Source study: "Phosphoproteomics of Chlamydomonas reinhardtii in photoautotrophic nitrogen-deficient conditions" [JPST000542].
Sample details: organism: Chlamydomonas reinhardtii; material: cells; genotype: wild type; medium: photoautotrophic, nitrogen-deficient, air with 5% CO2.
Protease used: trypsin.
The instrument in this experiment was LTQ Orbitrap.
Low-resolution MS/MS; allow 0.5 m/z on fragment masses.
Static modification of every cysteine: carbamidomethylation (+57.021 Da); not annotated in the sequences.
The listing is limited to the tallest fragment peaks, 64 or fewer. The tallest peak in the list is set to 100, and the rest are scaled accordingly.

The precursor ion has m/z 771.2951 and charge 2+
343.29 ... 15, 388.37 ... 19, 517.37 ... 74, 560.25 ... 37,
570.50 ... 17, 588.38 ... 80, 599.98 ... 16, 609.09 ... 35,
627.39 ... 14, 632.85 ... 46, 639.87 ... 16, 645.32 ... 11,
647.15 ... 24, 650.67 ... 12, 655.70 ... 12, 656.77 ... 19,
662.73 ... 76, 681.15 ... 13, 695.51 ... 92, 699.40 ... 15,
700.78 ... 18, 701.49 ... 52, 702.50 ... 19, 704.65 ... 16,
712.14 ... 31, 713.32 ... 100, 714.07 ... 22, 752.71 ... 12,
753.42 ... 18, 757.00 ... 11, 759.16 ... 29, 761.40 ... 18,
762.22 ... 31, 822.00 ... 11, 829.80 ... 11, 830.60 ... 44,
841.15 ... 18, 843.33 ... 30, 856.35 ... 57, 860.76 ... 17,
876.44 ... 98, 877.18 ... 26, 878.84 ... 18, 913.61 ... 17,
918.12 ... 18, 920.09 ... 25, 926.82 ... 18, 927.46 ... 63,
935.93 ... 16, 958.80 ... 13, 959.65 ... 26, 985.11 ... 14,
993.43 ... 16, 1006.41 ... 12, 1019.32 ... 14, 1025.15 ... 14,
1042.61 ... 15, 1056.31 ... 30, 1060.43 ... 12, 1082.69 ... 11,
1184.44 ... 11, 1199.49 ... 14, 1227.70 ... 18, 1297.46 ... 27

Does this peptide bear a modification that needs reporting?
Yes, the peptide is modified: phosphorylation on S1, oxidation on M2 and phosphorylation on S3.

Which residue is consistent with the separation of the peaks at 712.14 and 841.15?
That is a gap of 129.01, so it matches glutamate (E) (residue mass 129.04).

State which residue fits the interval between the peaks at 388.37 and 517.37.
The observed gap, 129.00, agrees with the residue mass of glutamate (E), 129.04.

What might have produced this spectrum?
S(+79.97)M(+15.99)S(+79.97)TEELAEQLK, good, 85%; else S(+79.97)M(+15.99)ST(+79.97)EELAEQLK, speculative, 10%

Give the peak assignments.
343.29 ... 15 ?, 388.37 ... 19 y3, 517.37 ... 74 y4, 560.25 ... 37 ?,
570.50 ... 17 ?, 588.38 ... 80 y5, 599.98 ... 16 ?, 609.09 ... 35 ?,
627.39 ... 14 ?, 632.85 ... 46 ?, 639.87 ... 16 ?, 645.32 ... 11 ?,
647.15 ... 24 ?, 650.67 ... 12 ?, 655.70 ... 12 ?, 656.77 ... 19 ?,
662.73 ... 76 ?, 681.15 ... 13 ?, 695.51 ... 92 ?, 699.40 ... 15 ?,
700.78 ... 18 ?, 701.49 ... 52 y6, 702.50 ... 19 y6+i, 704.65 ... 16 ?,
712.14 ... 31 b5, 713.32 ... 100 ?, 714.07 ... 22 ?, 752.71 ... 12 ?,
753.42 ... 18 ?, 757.00 ... 11 ?, 759.16 ... 29 ?, 761.40 ... 18 ?,
762.22 ... 31 precursor-18^2, 822.00 ... 11 ?, 829.80 ... 11 ?, 830.60 ... 44 y7,
841.15 ... 18 b6, 843.33 ... 30 ?, 856.35 ... 57 b7-98, 860.76 ... 17 ?,
876.44 ... 98 ?, 877.18 ... 26 ?, 878.84 ... 18 ?, 913.61 ... 17 ?,
918.12 ... 18 ?, 920.09 ... 25 ?, 926.82 ... 18 ?, 927.46 ... 63 b8-98,
935.93 ... 16 ?, 958.80 ... 13 ?, 959.65 ... 26 y8, 985.11 ... 14 ?,
993.43 ... 16 ?, 1006.41 ... 12 ?, 1019.32 ... 14 ?, 1025.15 ... 14 ?,
1042.61 ... 15 y9-18, 1056.31 ... 30 ?, 1060.43 ... 12 ?, 1082.69 ... 11 ?,
1184.44 ... 11 b10-98, 1199.49 ... 14 ?, 1227.70 ... 18 y10, 1297.46 ... 27 ?

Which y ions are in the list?
y3, y4, y5, y6, y7, y8 and y10.

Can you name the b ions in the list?
b5 and b6.

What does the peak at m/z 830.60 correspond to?
Peak at m/z 830.60, assigned y7: the last 7 residues (ELAEQLK), charge 1+.

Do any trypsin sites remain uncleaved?
None.